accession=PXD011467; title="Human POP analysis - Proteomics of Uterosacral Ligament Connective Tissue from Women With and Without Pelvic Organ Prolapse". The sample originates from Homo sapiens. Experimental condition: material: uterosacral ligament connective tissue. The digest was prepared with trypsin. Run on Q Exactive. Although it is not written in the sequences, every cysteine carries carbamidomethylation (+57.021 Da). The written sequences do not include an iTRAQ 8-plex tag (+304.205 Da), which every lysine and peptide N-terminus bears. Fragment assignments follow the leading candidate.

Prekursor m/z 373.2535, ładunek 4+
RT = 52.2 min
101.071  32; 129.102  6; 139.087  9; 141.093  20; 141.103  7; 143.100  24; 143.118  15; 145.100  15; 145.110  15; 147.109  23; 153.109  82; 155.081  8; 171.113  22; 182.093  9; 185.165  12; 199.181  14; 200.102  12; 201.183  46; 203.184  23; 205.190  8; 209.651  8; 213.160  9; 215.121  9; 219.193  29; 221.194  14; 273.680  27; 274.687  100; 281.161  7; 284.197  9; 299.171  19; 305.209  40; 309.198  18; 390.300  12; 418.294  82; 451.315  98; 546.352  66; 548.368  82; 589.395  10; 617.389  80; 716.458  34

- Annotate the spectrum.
  451.315 y1 +K; 548.368 y2 +P; 274.687 y2^2; 418.294 b1 +I; 546.352 b2 +Q; 617.389 b3 +A; 716.458 b4 +V; 390.300 a1; 589.395 a3; 143.118 AV-CO internal; 171.113 AV internal; 185.165 VL-CO internal; 200.102 QA internal; 213.160 VL internal; 284.197 AVL internal; 299.171 QAV internal; 101.071 imm(Q); 305.209 tag ion

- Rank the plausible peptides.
  IQAVLLPK 99%

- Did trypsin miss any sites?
  Missed sites: 0.

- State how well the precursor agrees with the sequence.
  A theoretical m/z of 373.2536 puts the error at -0.3 ppm.

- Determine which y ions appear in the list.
  y1 and y2.